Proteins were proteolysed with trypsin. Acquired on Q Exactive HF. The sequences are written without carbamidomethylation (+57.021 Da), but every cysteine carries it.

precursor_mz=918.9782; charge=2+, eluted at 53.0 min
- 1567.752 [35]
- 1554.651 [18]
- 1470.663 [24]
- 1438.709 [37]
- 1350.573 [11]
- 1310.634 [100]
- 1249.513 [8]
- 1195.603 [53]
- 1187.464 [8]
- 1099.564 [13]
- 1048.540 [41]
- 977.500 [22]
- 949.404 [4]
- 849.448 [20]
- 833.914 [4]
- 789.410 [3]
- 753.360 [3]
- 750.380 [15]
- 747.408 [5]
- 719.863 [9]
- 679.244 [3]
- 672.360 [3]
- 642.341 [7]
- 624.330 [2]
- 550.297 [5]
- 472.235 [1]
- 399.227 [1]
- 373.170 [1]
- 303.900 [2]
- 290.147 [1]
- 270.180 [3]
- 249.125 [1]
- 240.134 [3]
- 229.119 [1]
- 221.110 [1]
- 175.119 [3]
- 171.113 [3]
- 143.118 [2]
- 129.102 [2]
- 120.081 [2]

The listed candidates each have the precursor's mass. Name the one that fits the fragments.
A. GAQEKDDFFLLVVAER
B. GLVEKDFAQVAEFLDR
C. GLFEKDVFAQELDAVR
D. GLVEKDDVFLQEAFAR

GLVEKDFAQVAEFLDR, labeled B.

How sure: 99%
Assignments: 175.119 [y1], 290.147 [y2], 550.297 [y4], 750.380 [y6], 849.448 [y7], 977.500 [y8], 1048.540 [y9], 1195.603 [y10], 1310.634 [y11], 1438.709 [y12], 719.863 [y12^2+], 1567.752 [y13], 833.914 [y14^2+], 171.113 [b2], 270.180 [b3], 399.227 [b4], 642.341 [b6], 789.410 [b7], 624.330 [b6-H2O], 143.118 [a2], 229.119 [internal VE], 373.170 [internal EKD], 472.235 [internal VEKD], 120.081 [immonium F]